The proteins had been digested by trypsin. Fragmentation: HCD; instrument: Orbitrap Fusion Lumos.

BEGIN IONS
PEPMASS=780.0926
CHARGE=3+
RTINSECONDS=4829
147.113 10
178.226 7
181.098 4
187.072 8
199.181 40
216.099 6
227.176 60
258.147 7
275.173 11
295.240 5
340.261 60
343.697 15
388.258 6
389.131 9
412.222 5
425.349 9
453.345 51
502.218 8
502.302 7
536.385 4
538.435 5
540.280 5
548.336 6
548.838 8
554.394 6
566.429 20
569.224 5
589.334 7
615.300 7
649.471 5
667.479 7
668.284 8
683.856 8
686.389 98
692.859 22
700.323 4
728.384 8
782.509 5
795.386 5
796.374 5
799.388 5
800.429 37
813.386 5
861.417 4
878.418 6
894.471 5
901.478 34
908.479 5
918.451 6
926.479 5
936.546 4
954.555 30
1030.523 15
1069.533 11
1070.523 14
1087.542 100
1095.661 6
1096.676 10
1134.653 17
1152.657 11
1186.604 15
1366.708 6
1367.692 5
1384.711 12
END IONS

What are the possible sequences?
LIILLTDGDPTVGETNPSNIQK (confidence 99%)

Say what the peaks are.
mz,ion
147.113,y1
275.173,y2
388.258,y3
502.302,y4
589.334,y5
686.389,y6
343.697,y6²⁺
800.429,y7
901.478,y8
1030.523,y9
1087.542,y10
1186.604,y11
1384.711,y13
692.859,y13²⁺
227.176,b2
340.261,b3
453.345,b4
566.429,b5
667.479,b6
782.509,b7
954.555,b9
1152.657,b11
258.147,y2-NH3
1069.533,y10-H2O
1070.523,y10-NH3
1366.708,y13-H2O
1367.692,y13-NH3
683.856,y13-H2O²⁺
649.471,b6-H2O
936.546,b9-H2O
1134.653,b11-H2O
199.181,a2
425.349,a4
538.435,a5
187.072,int GE
216.099,int TN
389.131,int TDGD
412.222,int PSNI
540.280,int PSNIQ

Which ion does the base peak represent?
m/z: 1087.542 | Ion: y10 | Description: the last 10 residues (GETNPSNIQK), charge 1+

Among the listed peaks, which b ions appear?
b2, b3, b4, b5, b6, b7, b9 and b11.